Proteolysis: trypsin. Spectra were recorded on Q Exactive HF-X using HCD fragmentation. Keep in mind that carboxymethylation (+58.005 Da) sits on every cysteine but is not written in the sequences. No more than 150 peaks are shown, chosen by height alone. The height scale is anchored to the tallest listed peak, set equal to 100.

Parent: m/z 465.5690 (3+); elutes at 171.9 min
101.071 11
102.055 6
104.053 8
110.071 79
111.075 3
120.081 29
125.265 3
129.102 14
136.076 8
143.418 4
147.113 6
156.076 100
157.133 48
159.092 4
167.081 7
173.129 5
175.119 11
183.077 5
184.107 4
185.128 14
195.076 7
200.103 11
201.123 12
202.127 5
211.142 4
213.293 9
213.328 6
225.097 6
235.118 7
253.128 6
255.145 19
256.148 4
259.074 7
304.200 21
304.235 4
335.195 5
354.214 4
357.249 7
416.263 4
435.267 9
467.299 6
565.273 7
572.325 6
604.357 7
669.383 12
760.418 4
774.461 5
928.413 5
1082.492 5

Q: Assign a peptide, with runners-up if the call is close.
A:
1. LAQM(+15.99)CGLHIVVH (99%)

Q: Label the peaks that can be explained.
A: 156.076 -> y1, 110.071 -> imm. H, 157.133 -> a2, 255.145 -> y2, 185.128 -> b2, 200.103 -> int. AQ, 101.071 -> imm. Q, 104.053 -> imm. M, 604.357 -> y5, 467.299 -> y4, 774.461 -> y7, 354.214 -> y3, 256.148 -> y2 isotope, 111.075 -> imm. H isotope

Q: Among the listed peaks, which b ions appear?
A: b2.

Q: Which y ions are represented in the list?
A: y1, y2, y3, y4, y5 and y7.

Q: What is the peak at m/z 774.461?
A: At m/z 774.461: y7, corresponding to the last 7 residues (GLHIVVH), charge 1+.